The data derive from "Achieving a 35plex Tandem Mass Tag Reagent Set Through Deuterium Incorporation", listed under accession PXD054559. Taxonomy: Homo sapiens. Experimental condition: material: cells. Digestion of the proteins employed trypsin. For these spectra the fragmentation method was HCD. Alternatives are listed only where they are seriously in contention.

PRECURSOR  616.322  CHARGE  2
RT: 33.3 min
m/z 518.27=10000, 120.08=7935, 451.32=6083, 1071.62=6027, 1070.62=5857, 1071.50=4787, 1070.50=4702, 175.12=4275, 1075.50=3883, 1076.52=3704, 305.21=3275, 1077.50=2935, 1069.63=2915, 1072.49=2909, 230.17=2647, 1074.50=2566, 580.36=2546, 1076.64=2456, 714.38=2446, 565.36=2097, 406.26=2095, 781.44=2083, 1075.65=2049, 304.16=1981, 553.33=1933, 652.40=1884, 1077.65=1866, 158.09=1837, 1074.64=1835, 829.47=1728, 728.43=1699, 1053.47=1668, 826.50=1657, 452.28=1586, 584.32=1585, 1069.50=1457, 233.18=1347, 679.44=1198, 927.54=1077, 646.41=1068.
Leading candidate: [TMTpro]-FFDSQGAR
Conf.: strong
Elemental formula: C49[13C]7H83N13[15N]2O16
Calculated mass: 1230.6318 Da
From protein: Treslin (TICRR, Q7Z2Z1)
Residues: 49-56
Neutral mass: 1230.629 Da
Peak annotations: 120.08 is Imm-F, 158.09 is y1-NH3, 175.12 is y1, 305.21 is whole tag, 452.28 is b1, 518.27 is y5, 714.38 is b3